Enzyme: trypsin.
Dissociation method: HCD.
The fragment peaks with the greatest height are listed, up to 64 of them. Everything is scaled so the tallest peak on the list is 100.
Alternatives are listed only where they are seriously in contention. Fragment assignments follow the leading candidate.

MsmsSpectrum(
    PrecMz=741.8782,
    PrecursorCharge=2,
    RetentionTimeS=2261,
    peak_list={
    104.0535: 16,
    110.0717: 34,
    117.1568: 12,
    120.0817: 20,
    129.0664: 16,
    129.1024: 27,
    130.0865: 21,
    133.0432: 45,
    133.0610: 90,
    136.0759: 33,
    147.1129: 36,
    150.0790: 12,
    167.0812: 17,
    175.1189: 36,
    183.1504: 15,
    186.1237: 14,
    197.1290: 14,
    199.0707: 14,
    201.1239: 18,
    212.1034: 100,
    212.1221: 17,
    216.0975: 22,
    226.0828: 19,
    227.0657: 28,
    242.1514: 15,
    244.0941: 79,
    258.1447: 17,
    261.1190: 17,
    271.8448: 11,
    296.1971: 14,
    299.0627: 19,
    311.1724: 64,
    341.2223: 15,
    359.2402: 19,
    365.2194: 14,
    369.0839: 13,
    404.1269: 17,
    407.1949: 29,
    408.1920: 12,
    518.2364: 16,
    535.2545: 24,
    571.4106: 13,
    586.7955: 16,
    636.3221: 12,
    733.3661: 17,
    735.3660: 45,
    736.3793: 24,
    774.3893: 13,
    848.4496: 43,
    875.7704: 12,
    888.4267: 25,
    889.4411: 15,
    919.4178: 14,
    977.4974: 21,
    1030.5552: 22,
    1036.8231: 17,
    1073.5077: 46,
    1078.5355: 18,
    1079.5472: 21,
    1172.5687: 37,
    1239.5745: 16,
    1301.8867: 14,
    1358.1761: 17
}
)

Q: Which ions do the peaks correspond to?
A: 212.1034 b2 | 311.1724 b3 | 1073.5077 y9 | 1172.5687 y10 | 175.1189 y1 | 110.0717 imm H | 136.0759 imm Y | 888.4267 y7 | 359.2402 y3 | 733.3661 p-NH3(2+) | 586.7955 y10(2+) | 774.3893 y6 | 636.3221 y11(2+)

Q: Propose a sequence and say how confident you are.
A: PNVVGQNHYDIAR, almost certain, 99%